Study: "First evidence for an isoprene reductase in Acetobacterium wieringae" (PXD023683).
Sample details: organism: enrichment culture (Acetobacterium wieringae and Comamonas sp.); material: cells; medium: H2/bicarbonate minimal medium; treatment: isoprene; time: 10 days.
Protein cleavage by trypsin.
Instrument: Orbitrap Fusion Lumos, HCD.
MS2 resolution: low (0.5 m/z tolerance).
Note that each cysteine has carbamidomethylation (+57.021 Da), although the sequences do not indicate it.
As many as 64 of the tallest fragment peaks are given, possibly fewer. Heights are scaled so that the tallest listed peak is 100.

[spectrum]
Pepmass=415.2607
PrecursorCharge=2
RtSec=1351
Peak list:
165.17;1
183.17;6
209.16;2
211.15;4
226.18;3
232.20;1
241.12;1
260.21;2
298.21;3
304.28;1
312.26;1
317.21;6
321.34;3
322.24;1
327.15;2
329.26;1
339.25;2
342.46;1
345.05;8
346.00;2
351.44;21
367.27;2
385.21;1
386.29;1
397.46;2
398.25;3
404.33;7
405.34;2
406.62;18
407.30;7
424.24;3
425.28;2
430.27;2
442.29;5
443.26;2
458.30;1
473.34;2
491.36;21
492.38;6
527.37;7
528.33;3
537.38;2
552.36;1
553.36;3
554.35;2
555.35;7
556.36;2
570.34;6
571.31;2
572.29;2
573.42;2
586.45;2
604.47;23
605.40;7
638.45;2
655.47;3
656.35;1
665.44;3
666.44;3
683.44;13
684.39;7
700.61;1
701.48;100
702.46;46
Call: KPLSSGLK
Confidence in the match: very strong, 99%
Could also be: nothing close
Mods: none; Theoretical neutral mass: 828.5069 Da; Precursor mass error: -0.1 ppm; Intensity explained: 73%; Bond coverage: 7 of 7; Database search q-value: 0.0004; Order not fixed by the main ion series: none
Assigned peaks: 701.48: y7; 702.46: y7 M+1; 604.47: y6; 491.36: y5; 351.44: y7^2; 406.62: parent-H2O^2; 683.44: b7; 404.33: y4; 605.40: y6 M+1; 317.21: y3; 570.34: b6; 492.38: y5 M+1; 666.44: b7-NH3; 321.34: b3-H2O; 655.47: a7; 226.18: b2; 665.44: b7-H2O; 553.36: b6-NH3; 260.21: y2; 571.31: b6 M+1; 405.34: y4 M+1